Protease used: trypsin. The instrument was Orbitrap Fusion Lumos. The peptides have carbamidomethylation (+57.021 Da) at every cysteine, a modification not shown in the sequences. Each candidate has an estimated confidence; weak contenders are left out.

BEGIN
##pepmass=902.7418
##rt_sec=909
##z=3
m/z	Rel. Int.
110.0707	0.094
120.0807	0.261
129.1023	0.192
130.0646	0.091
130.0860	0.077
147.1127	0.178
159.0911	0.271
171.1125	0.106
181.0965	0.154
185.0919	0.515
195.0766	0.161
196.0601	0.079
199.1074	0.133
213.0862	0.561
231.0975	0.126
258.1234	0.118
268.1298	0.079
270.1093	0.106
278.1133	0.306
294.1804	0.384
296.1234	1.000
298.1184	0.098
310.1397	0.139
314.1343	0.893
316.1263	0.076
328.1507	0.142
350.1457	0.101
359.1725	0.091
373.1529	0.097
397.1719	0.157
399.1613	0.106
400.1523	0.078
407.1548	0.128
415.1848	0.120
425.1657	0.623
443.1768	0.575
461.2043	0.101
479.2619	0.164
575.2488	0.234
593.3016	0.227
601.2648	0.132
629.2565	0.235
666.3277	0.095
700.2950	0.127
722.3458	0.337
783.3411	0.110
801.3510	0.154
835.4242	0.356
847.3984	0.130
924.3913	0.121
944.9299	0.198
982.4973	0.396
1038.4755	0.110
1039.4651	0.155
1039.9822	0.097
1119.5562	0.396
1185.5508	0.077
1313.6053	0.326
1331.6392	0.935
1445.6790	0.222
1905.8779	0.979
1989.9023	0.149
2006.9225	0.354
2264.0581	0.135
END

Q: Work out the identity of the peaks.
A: 147.1127: y1, 294.1804: y2, 479.2619: y4, 593.3016: y5, 722.3458: y6, 835.4242: y7, 982.4973: y8, 1119.5562: y9, 1331.6392: y11, 666.3277: y11++, 1445.6790: y12, 847.3984: y14++, 1905.8779: y16, 2006.9225: y17, 2264.0581: y19, 213.0862: b2, 314.1343: b3, 443.1768: b4, 629.2565: b5, 700.2950: b6, 801.3510: b7, 129.1023: y1-H2O, 130.0860: y1-NH3, 944.9299: y16-NH3++, 1989.9023: y17-NH3, 195.0766: b2-H2O, 296.1234: b3-H2O, 425.1657: b4-H2O, 185.0919: a2, 415.1848: a4, 601.2648: a5, 171.1125: PT-CO internal, 181.0965: PT-H2O internal, 199.1074: PT internal, 231.0975: TE internal, 258.1234: WA internal, 298.1184: EW-H2O internal, 310.1397: PTE-H2O internal, 316.1263: EW internal, 328.1507: PTE internal, 350.1457: PDH internal, 359.1725: WAT internal, 461.2043: PDTF internal, 575.2488: PDTFN internal, 110.0707: imm(H), 120.0807: imm(F), 159.0911: imm(W)

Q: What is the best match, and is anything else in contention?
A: DPTEWATPDTFNPDHFLENGQFK
Match probability: 99%

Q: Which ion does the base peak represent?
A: The signal at m/z 296.1234 is annotated b3-H2O: the first 3 residues (DPT), charge 1+ after loss of water.